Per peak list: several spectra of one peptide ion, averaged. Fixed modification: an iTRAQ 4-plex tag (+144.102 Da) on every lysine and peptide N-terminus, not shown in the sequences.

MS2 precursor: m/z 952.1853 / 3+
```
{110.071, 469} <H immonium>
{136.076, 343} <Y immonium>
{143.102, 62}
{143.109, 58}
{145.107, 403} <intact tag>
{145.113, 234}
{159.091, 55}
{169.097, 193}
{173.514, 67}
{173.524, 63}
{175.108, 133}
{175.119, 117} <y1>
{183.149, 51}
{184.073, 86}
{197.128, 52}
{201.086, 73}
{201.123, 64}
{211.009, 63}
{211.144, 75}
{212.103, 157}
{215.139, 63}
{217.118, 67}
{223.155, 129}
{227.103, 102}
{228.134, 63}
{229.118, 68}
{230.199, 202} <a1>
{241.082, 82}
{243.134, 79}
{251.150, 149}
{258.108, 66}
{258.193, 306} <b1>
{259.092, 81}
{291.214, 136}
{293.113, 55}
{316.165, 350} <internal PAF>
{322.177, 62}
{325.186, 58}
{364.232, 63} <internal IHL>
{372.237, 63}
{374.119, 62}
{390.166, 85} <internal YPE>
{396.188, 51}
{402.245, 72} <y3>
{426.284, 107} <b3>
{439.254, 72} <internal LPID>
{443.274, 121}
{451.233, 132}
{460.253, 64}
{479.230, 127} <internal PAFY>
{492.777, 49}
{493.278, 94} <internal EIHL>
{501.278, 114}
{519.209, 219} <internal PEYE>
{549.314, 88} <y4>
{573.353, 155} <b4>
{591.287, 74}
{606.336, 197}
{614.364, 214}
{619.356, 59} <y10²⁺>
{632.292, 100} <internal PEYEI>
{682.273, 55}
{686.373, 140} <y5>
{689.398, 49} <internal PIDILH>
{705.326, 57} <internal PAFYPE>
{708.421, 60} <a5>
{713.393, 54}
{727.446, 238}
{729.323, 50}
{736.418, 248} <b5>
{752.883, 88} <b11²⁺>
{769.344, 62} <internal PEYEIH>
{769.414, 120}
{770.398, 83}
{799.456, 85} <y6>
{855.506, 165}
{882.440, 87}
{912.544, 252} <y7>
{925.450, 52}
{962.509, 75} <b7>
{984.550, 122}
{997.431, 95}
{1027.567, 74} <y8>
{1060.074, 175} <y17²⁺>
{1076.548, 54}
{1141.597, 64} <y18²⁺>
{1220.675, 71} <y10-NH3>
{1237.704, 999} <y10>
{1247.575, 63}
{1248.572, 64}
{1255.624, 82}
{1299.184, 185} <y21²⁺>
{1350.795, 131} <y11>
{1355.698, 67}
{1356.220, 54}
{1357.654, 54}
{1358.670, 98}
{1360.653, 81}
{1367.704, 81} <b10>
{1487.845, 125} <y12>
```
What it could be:
- IPAFYPEYEIHLPIDILHFINR: very strong
Modified residues: only the fixed ones; Formula: C136[13C]3H204N31[15N]O33; Monoisotopic mass: 2853.5340 Da; Explained intensity: 53%; Cleavages seen: 15 of 21; Stretches of unproven order: P2-A3, P6-E7, Y8-I10, P13-I14, I20-N21

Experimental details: Sample source (organism): Plasmodium falciparum. The peptide ions were fragmented by HCD.